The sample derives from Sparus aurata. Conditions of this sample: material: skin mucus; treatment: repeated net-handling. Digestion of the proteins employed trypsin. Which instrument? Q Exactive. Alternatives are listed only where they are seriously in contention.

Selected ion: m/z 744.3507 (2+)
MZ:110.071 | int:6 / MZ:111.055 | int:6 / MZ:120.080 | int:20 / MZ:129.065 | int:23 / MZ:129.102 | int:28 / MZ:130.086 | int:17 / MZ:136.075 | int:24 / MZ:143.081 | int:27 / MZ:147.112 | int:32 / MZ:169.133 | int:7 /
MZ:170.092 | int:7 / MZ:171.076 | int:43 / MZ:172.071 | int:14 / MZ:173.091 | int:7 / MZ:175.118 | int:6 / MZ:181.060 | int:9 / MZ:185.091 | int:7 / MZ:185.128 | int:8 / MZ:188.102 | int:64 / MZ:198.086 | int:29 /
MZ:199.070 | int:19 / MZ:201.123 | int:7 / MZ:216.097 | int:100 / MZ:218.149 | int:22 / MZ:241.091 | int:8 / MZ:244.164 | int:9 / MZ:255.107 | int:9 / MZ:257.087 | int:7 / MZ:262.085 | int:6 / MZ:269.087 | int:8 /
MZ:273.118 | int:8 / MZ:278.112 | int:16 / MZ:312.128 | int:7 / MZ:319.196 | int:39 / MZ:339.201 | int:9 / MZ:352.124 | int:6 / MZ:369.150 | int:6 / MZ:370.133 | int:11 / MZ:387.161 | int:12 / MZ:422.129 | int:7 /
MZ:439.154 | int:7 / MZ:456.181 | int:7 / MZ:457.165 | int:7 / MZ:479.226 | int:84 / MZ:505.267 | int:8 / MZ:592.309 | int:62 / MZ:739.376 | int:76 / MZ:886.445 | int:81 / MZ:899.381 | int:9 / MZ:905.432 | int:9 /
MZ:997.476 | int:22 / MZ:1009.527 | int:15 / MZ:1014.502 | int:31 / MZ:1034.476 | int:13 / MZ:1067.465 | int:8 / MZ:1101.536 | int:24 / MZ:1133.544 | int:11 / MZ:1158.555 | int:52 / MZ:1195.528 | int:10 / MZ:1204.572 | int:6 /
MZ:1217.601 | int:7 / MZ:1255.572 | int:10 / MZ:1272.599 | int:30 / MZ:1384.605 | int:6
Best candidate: NTNGSQFFLC(+57.02)TAK
Estimated confidence: 99%
Calculated mass: 1486.6875 Da
Error: -0.4 ppm
Explained intensity: 73%
Cleavages seen: 11 of 12
Taxon: Sparus aurata
Labelled peaks:
| m/z | ion |
|---|---|
| 120.080 | immonium F |
| 129.102 | y1-H2O |
| 130.086 | y1-NH3 |
| 147.112 | y1 |
| 172.071 | internal-NG |
| 173.091 | internal-TA |
| 188.102 | a2 |
| 198.086 | b2-H2O |
| 199.070 | b2-NH3 |
| 201.123 | y2-NH3 |
| 216.097 | b2 |
| 218.149 | y2 |
| 255.107 | internal-TNG-H2O |
| 262.085 | internal-C(+57.02)T |
| 273.118 | internal-TNG |
| 312.128 | b3-H2O |
| 319.196 | y3 |
| 369.150 | b4-H2O |
| 370.133 | b4-NH3 |
| 387.161 | b4 |
| 456.181 | b5-H2O |
| 457.165 | b5-NH3 |
| 479.226 | y4 |
| 592.309 | y5 |
| 739.376 | y6 |
| 886.445 | y7 |
| 997.476 | y8-NH3 |
| 1014.502 | y8 |
| 1101.536 | y9 |
| 1158.555 | y10 |
| 1255.572 | y11-NH3 |
| 1272.599 | y11 |